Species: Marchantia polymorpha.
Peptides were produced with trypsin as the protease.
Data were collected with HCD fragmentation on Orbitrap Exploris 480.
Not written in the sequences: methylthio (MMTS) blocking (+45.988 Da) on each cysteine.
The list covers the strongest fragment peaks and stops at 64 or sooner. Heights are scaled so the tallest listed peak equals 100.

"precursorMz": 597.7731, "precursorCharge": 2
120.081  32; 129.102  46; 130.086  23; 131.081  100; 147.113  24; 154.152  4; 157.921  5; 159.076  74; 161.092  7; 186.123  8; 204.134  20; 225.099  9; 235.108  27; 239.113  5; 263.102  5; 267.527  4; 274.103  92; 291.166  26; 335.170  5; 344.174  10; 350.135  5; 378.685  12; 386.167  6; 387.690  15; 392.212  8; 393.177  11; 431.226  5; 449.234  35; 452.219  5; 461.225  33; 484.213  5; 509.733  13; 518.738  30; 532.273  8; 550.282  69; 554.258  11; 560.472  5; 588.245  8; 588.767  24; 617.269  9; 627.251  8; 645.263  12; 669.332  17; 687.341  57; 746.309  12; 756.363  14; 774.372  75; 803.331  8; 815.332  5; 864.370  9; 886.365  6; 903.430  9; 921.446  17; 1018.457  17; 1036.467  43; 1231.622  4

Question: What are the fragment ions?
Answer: a(2) = 131.081 | b(3) = 274.103 | y(8) = 774.372 | b(2) = 159.076 | y(6) = 550.282 | y(7) = 687.341 | y(1)-H2O = 129.102 | y(10) = 1036.467 | y(5) = 449.234 | y(9)²⁺ = 461.225 | Imm-F = 120.081 | y(10)²⁺ = 518.738 | FS internal = 235.108 | y(3) = 291.166 | y(1) = 147.113 | precursor-H2O²⁺ = 588.767 | y(1)-NH3 = 130.086 | y(2) = 204.134 | y(9) = 921.446 | y(10)-H2O = 1018.457 | y(7)-H2O = 669.332 | y(8)²⁺ = 387.690 | y(8)-H2O = 756.363 | y(10)-H2O²⁺ = 509.733 | b(7) = 746.309 | b(6) = 645.263 | y(8)-H2O²⁺ = 378.685 | y(11)²⁺ = 554.258 | y(7)²⁺ = 344.174 | SH internal = 225.099 | y(9)-H2O = 903.430 | a(6) = 617.269 | y(6)-H2O = 532.273 | y(2)-H2O = 186.123 | y(4) = 392.212 | b(8) = 803.331 | b(6)-H2O = 627.251 | b(9)-H2O = 886.365 | DFS internal = 350.135 | y(9)-H2O²⁺ = 452.219 | y(7)-H2O²⁺ = 335.170 | HT internal = 239.113 | DF internal = 263.102 | y(5)-H2O = 431.226

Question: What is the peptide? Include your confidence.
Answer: SADFSHTGTSGK
Confidence: 0.99
Could also be: none

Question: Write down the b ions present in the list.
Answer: b2, b3, b6, b7 and b8.

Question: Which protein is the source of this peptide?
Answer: C2H2-type domain-containing protein (AXG93_2294s1380, A0A176WEI8), residues 489 to 500.